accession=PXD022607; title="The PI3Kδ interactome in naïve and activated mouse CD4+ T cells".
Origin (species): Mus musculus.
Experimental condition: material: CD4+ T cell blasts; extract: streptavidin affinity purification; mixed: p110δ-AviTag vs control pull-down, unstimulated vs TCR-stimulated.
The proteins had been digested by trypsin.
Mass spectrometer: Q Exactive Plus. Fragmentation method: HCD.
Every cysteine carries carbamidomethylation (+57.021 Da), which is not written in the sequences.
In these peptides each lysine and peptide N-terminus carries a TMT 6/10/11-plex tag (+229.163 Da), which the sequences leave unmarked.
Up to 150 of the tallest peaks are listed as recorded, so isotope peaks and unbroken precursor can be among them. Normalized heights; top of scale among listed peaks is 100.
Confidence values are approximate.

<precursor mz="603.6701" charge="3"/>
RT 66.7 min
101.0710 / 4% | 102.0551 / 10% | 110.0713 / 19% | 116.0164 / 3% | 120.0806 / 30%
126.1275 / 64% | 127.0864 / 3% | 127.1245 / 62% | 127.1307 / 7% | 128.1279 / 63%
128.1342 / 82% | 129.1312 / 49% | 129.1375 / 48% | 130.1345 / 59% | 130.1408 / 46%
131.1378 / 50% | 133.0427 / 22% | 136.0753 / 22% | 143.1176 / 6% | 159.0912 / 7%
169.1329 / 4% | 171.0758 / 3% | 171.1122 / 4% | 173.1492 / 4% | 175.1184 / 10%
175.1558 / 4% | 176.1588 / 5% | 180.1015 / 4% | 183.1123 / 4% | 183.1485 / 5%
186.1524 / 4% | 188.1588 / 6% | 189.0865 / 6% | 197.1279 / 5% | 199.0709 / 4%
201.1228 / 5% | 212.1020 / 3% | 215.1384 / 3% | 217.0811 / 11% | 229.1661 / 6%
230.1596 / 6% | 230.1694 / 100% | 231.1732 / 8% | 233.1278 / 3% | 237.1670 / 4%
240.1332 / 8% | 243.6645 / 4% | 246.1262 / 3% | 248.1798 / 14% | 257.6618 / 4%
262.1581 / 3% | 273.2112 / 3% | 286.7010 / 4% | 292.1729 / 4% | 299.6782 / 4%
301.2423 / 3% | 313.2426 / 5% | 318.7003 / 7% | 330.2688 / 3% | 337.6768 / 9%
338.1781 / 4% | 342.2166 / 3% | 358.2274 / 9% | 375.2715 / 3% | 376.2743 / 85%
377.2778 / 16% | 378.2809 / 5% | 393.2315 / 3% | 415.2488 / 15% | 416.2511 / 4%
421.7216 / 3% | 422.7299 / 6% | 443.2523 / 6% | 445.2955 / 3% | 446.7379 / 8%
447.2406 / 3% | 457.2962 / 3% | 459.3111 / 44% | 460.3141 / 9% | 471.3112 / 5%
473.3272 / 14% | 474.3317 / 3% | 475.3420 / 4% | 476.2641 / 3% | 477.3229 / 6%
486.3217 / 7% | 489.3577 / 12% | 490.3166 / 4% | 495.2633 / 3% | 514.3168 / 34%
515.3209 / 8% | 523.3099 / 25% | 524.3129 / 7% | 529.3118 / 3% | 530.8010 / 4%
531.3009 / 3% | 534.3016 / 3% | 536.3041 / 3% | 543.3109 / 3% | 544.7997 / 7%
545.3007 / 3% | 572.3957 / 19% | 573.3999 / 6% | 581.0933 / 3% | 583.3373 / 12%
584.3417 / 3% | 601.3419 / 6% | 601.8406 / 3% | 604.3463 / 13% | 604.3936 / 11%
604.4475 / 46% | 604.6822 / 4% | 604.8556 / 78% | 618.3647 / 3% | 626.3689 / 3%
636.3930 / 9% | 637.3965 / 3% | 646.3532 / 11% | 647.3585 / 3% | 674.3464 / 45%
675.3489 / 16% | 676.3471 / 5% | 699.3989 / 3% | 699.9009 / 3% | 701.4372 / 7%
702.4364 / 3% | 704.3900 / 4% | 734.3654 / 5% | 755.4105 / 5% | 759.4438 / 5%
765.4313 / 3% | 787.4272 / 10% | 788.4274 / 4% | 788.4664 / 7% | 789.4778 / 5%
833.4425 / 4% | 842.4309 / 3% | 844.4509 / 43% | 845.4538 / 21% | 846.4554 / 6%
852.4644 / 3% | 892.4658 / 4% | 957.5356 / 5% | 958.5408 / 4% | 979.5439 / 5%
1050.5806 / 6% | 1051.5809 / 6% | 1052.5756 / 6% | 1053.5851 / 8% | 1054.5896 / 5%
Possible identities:
1. QGVCIGLSEIM(ox)K (99%)
Chemical formula: C72[13C]8H139N17[15N]2O23S2; Mass error: -3.1 ppm; Matched intensity: 65%; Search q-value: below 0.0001; From protein: Stalled ribosome sensor GCN1 (Gcn1, E9PVA8); Position in protein: 1981-1992; Species: Mus musculus; Residues whose order the peaks leave open: none
Identified fragments:
Imm-Q: 101.0710
Imm-E: 102.0551
tag reporter: 126.1275
tag reporter: 127.1245
tag reporter: 127.1307
tag reporter: 128.1279
tag reporter: 128.1342
tag reporter: 129.1312
tag reporter: 129.1375
tag reporter: 130.1345
tag reporter: 130.1408
tag reporter: 131.1378
Imm-C(cam): 133.0427
y2-CH4SO++: 230.1596
tag ion: 230.1694
tag ion 13C: 231.1732
y2++: 262.1581
y3-CH4SO++: 286.7010
y3++: 318.7003
b1+: 358.2274
y1+: 376.2743
y1+ 13C: 377.2778
y1+ 13C2: 378.2809
b2+: 415.2488
b2+ 13C: 416.2511
y2-CH4SO+: 459.3111
y2-CH4SO+ 13C: 460.3141
a3+: 486.3217
b3+: 514.3168
b3+ 13C: 515.3209
y2+: 523.3099
y2+ 13C: 524.3129
y3-CH4SO+: 572.3957
y3-CH4SO+ 13C: 573.3999
y3+: 636.3930
y3+ 13C: 637.3965
a4+: 646.3532
a4+ 13C: 647.3585
b4+: 674.3464
b4+ 13C: 675.3489
b4+ 13C2: 676.3471
y4-CH4SO+: 701.4372
y4-CH4SO+ 13C: 702.4364
y4+: 765.4313
b5+: 787.4272
b5+ 13C: 788.4274
y5-CH4SO+: 788.4664
b6+: 844.4509
b6+ 13C: 845.4538
b6+ 13C2: 846.4554
y5+: 852.4644
b7+: 957.5356
b7+ 13C: 958.5408